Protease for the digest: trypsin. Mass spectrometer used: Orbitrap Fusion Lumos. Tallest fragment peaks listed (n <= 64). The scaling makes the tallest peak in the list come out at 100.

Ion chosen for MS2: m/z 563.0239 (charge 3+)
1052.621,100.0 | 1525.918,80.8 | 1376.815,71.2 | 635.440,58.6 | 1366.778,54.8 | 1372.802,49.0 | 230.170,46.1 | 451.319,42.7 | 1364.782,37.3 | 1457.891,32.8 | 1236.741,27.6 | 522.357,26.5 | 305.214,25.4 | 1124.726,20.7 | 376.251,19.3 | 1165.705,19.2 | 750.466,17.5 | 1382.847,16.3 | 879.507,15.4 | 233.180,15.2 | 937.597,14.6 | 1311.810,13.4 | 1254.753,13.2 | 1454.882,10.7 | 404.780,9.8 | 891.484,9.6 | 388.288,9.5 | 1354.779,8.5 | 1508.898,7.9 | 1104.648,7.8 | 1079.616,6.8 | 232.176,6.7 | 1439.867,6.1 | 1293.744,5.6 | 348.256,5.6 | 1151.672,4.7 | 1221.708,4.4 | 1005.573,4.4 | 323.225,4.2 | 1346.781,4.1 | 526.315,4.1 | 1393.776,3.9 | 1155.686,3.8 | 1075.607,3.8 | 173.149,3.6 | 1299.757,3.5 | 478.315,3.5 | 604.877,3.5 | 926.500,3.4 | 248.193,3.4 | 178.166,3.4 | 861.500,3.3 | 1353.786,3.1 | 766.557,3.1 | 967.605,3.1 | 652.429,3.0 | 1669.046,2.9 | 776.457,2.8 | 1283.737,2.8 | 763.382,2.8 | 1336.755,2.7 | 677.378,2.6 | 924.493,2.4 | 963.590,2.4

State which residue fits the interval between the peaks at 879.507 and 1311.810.
The peaks are 432.303 apart, matching lysine (K) with a TMTpro tag with residue mass 432.302.

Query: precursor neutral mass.
Result 1686.050 Da; calc: (m/z − 1.00728) × 3.

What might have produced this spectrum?
[TMTpro]-AK[TMTpro]EDLAK[TMTpro]
Conf.: 99%

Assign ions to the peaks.
305.21: cleaved tag; 348.26: a1; 376.25: b1; 404.78: b2++; 451.32: y1; 522.36: y2; 635.44: y3; 677.38: K[TMTpro]ED internal; 750.47: y4; 861.50: y5-H2O; 879.51: y5; 937.60: b3; 1052.62: b4; 1165.71: b5; 1236.74: b6; 1311.81: y6

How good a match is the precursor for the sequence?
The mass error is +0.1 ppm, as the calculated m/z is 563.0239.

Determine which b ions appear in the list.
b1, b2, b3, b4, b5 and b6.